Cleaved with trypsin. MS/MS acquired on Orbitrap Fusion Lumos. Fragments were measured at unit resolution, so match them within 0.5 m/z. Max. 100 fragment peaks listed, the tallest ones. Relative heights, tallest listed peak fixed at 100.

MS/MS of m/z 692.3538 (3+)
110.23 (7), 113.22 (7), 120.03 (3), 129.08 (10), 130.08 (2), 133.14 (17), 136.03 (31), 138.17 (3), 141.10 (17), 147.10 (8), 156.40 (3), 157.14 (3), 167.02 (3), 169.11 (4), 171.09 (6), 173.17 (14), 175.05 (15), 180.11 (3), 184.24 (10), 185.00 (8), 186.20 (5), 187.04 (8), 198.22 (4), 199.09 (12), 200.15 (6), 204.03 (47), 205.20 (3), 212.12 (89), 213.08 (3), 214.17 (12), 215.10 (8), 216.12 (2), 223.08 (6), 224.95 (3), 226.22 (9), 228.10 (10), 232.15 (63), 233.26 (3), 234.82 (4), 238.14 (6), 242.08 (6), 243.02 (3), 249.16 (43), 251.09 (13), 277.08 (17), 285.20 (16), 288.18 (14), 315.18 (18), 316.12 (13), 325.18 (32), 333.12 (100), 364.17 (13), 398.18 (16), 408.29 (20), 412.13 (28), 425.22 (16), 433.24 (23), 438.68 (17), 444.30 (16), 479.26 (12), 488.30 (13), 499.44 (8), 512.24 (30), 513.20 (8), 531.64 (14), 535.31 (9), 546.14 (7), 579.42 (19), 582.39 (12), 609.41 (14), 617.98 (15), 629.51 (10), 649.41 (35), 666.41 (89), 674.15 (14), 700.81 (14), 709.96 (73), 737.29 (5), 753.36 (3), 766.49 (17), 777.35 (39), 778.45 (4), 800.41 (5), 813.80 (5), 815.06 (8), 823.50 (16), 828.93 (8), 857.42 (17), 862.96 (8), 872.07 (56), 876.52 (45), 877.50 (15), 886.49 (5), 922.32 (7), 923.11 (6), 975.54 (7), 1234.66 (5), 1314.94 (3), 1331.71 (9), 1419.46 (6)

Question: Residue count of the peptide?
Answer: 19 residues in total.

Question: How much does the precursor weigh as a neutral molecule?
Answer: 2074.040 Da [(m/z − 1.00728) × 3].

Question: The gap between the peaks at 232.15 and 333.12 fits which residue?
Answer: Delta = 100.97; match: threonine (T) (residue mass 101.05).

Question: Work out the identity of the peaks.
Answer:
ion	m/z
imm. H	110.23
a1	133.14
y1-H2O	157.14
y1	175.05
a2	204.03
b2-H2O	214.17
b2	232.15
y2	288.18
b3-H2O	315.18
y5^2	325.18
b3	333.12
y3-NH3	408.29
y3	425.22
y7^2 or y12-H2O^3	438.68
y8^2	488.30
y4	512.24
y4 isotope	513.20
y9^2	531.64
y10^2	582.39
y11^2	617.98
y5	649.41
y12^2	666.41
y13^2	709.96
y14^2	766.49
y6	777.35
y6 isotope	778.45
y15^2	823.50
y16-H2O^2	862.96
y16^2	872.07
y7	876.52
y7 isotope	877.50
y8	975.54
y11	1234.66
y12	1331.71

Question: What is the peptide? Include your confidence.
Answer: C(cam)ATPNISPATSVVQHSHLR, confident